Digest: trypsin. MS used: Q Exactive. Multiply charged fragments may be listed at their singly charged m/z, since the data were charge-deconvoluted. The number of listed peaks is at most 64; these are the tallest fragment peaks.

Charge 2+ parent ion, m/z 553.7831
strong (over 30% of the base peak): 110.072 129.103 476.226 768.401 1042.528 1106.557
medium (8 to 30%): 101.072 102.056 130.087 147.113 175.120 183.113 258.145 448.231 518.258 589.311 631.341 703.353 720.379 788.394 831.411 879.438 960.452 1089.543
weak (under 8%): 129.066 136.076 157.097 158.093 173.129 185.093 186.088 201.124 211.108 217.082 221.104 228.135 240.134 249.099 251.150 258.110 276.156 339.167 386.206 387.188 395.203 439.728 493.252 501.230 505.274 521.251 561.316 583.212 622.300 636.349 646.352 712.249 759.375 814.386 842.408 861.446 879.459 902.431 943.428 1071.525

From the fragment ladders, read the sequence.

The precursor, m/z 553.7831 with charge state 2+, has neutral mass 1105.552 Da.

The y ions, taken from the C-terminus, build up from water plus a proton (19.018):
y1 147.113: +128.095 = K
y2 276.156: +129.043 = E
y4 518.258: +242.102 = a gap that could be N + Q
y5 631.341: +113.083 = L/I
y6 768.401: +137.060 = H
From the last y ion up to MH+: 338.16 = residues left unassigned

From a start of one proton (1.007), the b ions read from the N-terminal end:
b 211.108: +210.101 = residues left unassigned
b 339.167: +128.059 = Q
b 476.226: +137.059 = H
b 589.311: +113.085 = L/I
b 703.353: +114.042 = N
b 831.411: +128.058 = Q
b 960.452: +129.041 = E
MH+ less water exceeds the last b ion by 128.10, corresponding to K

From these steps alone: <210.101>QHLNQEK. Mass does not tell L from I, so L stands for either.

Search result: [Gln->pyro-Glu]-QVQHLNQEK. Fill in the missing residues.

210.101: [Gln->pyro-Glu]-QV, 210.100 by calculation
Total: 1105.552 Da calculated, 1105.552 Da from the precursor.

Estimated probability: 99%
Explained peaks: imm(Q) 101.072 | imm(E) 102.056 | imm(H) 110.072 | y1-H2O 129.103 | y1-NH3 130.087 | y1 147.113 | a2 183.113 | b2 211.108 | internal VQ 228.135 | internal HL 251.150 | internal QE 258.110 | y2-H2O 258.145 | y2 276.156 | b3 339.167 | y3-H2O 386.206 | y3-NH3 387.188 | y7-H2O++ 439.728 | a4 448.231 | b4 476.226 | internal QHLN 493.252 | y4-NH3 501.230 | y4 518.258 | a5 561.316 | b5 589.311 | y5 631.341 | b6 703.353 | y6 768.401 | b7-NH3 814.386 | b7 831.411 | y7-NH3 879.438 | b8-NH3 943.428 | b8 960.452 | precursor 1106.557